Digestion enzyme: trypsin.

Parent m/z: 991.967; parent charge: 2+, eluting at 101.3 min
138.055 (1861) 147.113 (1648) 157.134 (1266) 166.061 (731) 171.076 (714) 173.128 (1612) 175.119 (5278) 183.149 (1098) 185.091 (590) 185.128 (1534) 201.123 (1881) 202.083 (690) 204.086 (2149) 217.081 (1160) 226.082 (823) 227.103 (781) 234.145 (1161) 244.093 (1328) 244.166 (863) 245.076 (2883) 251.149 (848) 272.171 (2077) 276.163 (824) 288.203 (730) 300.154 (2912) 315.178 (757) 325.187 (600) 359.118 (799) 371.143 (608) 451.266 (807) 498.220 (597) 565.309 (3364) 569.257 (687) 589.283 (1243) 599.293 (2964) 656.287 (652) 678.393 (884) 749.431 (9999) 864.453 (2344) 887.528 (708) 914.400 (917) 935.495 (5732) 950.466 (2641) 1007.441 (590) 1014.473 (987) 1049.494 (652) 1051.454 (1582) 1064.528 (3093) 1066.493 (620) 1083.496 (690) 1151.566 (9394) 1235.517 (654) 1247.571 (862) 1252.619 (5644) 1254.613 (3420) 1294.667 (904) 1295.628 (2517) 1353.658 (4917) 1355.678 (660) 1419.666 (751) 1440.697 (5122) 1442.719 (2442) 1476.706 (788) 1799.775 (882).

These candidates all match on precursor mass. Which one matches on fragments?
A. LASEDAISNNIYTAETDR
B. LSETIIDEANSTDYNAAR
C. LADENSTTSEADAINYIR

LADENSTTSEADAINYIR, option C.

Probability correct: 0.99
Marked peaks: 749.431 y6; 1151.566 y10; 935.495 y8; 1252.619 y11; 175.119 y1; 1440.697 y13; 1353.658 y12; 565.309 y4; 1064.528 y9; 300.154 b3; 245.076 internal DE; 864.453 y7; 185.128 b2; 244.093 internal EN; 157.134 a2; 217.081 internal SE; 678.393 y5; 226.082 internal EN-H2O; 451.266 y3; 359.118 internal DEN; 288.203 y2; 202.083 internal NS